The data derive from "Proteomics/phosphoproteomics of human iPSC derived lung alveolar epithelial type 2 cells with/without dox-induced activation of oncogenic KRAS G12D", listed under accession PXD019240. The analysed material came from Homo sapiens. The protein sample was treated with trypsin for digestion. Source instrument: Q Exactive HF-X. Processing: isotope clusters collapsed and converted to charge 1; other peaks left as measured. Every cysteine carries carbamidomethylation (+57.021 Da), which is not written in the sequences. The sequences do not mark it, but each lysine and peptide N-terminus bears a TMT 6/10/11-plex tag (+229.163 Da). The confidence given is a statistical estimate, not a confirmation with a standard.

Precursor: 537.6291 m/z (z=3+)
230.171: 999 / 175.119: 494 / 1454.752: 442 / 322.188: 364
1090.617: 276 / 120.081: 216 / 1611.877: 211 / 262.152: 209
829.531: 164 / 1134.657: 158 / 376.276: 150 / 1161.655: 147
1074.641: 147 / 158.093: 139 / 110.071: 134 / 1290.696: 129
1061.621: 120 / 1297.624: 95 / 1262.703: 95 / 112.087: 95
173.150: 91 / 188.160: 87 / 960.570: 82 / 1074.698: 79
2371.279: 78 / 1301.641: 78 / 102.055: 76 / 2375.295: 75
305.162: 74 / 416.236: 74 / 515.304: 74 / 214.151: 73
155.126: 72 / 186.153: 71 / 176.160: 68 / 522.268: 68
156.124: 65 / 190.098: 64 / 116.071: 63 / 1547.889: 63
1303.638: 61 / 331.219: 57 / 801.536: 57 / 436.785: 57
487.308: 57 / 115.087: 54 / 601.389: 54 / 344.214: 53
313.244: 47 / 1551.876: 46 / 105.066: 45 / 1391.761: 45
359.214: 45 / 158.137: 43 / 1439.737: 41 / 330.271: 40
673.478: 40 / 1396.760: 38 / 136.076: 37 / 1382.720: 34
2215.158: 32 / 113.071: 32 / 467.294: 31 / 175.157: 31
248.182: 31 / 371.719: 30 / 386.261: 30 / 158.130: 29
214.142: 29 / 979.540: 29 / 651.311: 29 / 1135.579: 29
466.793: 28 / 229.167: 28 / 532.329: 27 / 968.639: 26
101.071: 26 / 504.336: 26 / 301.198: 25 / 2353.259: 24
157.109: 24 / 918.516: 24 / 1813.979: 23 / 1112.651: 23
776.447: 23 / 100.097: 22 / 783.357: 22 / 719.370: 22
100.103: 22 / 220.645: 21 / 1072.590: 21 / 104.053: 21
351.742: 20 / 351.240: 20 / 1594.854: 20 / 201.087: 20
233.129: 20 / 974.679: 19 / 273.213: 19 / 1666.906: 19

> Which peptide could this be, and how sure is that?
NKQMEAEFR
Match confidence: 0.99

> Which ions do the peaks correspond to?
imm. Q	101.071
imm. E	102.055
imm. M	104.053
imm. R-NH3	112.087
imm. F	120.081
y1-H2O	157.109
y1-NH3	158.093
y1	175.119
whole tag	230.171
y2-NH3	305.162
y2	322.188
b1	344.214
b2++	351.240
y4	522.268
y5	651.311
a2	673.478
a3	801.536
b3	829.531
b4	960.570
b5-NH3	1072.590